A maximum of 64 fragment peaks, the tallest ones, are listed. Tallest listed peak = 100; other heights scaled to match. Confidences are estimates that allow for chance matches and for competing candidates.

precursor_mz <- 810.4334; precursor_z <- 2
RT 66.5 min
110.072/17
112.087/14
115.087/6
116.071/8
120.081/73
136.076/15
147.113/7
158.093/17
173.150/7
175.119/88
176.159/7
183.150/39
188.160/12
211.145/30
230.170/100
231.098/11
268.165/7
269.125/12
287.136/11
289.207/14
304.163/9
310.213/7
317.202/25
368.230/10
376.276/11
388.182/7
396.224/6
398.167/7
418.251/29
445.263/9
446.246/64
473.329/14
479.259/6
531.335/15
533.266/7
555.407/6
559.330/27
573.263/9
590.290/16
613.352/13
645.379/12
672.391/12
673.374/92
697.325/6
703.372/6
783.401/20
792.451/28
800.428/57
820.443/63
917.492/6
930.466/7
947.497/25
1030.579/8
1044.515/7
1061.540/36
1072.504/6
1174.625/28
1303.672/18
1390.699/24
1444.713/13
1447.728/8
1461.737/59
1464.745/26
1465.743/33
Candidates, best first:
#1 [TMT6plex]-SQ[Deamidated]INFPIGGATER, probability 0.99
PTMs: a TMT 6/10/11-plex tag on the N-terminus and deamidation on Q2; Elemental formula: C68[13C]4H115N18[15N]O23; Calculated mass: 1618.8518 Da; Error: +0.3 ppm; Intensity explained: 74%; Protein match: fumarate hydratase (Fum1, Q8SXM1); Species: Drosophila melanogaster; Neutral mass: 1618.852 Da; Order taken from the database: G9-T11
Ion assignments:
112.087: R-NH3 immonium
120.081: F immonium
158.093: y1-NH3
175.119: y1
183.150: internal-PI-CO
211.145: internal-PI
230.170: whole tag
231.098: internal-TE
268.165: internal-PIG
287.136: y2-NH3
289.207: a1
304.163: y2
317.202: b1
388.182: y3-NH3
396.224: internal-PIGGA
418.251: a2
446.246: b2
531.335: a3
533.266: y5
559.330: b3
573.263: y6-NH3
590.290: y6
645.379: a4
673.374: b4
703.372: y7
783.401: y8-NH3
792.451: a5
800.428: y8
820.443: b5
917.492: b6
930.466: y9-NH3
947.497: y9
1030.579: b7
1044.515: y10-NH3
1061.540: y10
1174.625: y11
1303.672: y12

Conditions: Organism: Drosophila melanogaster. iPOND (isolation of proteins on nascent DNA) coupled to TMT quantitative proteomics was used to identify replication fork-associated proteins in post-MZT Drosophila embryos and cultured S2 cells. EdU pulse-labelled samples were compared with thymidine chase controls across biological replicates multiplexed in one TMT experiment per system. The sample: extract: iPOND streptavidin pull-down of EdU-labelled nascent chromatin; multiplexed conditions: EdU pulse and thymidine chase replicates. Digestion protease: trypsin. The experiment used HCD for fragmentation.